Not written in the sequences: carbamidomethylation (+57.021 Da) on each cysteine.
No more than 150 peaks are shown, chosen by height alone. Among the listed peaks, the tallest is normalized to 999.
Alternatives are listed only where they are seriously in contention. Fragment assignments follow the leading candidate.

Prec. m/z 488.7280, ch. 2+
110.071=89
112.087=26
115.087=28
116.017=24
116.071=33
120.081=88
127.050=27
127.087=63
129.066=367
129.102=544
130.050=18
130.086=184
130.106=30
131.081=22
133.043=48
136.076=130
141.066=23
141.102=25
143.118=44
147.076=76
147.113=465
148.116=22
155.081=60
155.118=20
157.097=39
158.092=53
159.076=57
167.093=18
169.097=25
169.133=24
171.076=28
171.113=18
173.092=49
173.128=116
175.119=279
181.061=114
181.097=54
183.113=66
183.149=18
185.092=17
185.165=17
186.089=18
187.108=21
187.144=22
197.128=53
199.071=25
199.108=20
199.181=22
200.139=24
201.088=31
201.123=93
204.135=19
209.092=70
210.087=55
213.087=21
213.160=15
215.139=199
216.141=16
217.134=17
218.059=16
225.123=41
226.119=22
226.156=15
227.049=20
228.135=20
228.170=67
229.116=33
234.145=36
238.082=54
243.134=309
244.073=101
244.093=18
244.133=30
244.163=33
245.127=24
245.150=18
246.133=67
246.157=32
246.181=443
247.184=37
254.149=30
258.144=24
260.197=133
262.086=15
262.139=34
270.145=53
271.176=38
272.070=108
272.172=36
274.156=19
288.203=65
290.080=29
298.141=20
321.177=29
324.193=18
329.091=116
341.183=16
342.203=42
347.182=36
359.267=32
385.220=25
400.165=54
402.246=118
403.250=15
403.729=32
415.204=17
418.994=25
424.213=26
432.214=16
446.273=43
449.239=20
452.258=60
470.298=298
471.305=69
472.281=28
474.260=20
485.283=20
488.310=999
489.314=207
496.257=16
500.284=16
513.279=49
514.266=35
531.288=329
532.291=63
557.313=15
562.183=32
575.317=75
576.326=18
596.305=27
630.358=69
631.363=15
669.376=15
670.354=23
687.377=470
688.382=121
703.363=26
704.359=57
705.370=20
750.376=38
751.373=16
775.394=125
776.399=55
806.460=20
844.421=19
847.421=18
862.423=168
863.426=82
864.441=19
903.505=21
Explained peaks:
  112.087 immonium R-NH3
  133.043 immonium C(cam)
  158.092 y1-NH3
  175.119 y1
  262.086 a2
  271.176 y2-NH3
  272.070 b2-H2O
  288.203 y2
  290.080 b2
  329.091 b3-H2O
  385.220 y3-NH3
  402.246 y3
  403.250 y3 M+1
  415.204 y7-H2O++
  513.279 y4-H2O
  514.266 y4-NH3
  531.288 y4
  532.291 y4 M+1
  630.358 y5
  631.363 y5 M+1
  670.354 y6-NH3
  687.377 y6
  688.382 y6 M+1
Putative peptide: ECGVENIR
Probability: 99%
Modifications: only the fixed ones; Formula: C38H65N13O15S; Theoretical neutral mass: 975.4444 Da; Precursor mass error: -3.0 ppm; Matched intensity: 20%; Cleavages seen: 6 of 7; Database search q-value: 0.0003

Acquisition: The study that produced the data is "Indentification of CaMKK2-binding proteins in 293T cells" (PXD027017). Species sampled: Homo sapiens. Sample details: strain: HEK293T; material: cells; genotype: Flag empty vector; treatment: pull-down control (Flag empty vector); extract: anti-Flag immunoprecipitate. Proteolysis was carried out with trypsin. Data were collected with HCD fragmentation on Q Exactive.